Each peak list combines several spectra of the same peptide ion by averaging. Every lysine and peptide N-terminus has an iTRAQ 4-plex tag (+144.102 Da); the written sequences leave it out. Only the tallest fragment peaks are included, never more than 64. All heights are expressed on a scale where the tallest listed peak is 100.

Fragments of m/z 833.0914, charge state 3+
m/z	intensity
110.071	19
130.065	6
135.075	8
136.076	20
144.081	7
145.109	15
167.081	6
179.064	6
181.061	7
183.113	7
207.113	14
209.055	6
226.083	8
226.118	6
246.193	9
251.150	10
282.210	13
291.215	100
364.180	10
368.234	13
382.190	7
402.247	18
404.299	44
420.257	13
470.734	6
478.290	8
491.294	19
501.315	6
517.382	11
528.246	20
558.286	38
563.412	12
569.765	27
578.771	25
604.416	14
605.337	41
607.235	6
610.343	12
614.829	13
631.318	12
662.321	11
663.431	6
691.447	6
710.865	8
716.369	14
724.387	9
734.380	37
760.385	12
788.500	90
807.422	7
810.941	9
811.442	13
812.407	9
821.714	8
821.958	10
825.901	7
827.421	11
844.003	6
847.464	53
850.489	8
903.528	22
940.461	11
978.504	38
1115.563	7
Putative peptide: HLTNNTDDTILHMIENAEK
Confidence: 99%
Lower-ranked matches: n/a
Modifications: only the fixed ones
Elemental formula: C100[13C]6H173N29[15N]2O36S
Monoisotopic mass: 2496.2522 Da
Intensity explained: 57%
Bond coverage: 14 of 18
Residues whose order the peaks leave open: H1-N4, T6-D7
Labelled peaks: 110.071: imm H | 145.109: intact tag | 251.150: int LH | 291.215: y1 | 382.190: int LHM | 402.247: y2-H2O | 420.257: y2 | 470.734: b7++ | 478.290: b3-H2O | 491.294: y3 | 528.246: b8++ | 558.286: y8++ | 569.765: b9-H2O++ | 578.771: b9++ | 605.337: y4 | 610.343: b4 | 614.829: y9++ | 716.369: y5-H2O | 724.387: b5 | 734.380: y5 | 760.385: b12++ | 807.422: b6-H2O | 825.901: b13++ | 827.421: precursor-NH3+++ | 847.464: y6 | 940.461: b7 | 978.504: y7 | 1115.563: y8

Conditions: Biological source: Plasmodium falciparum. Acquired with HCD fragmentation.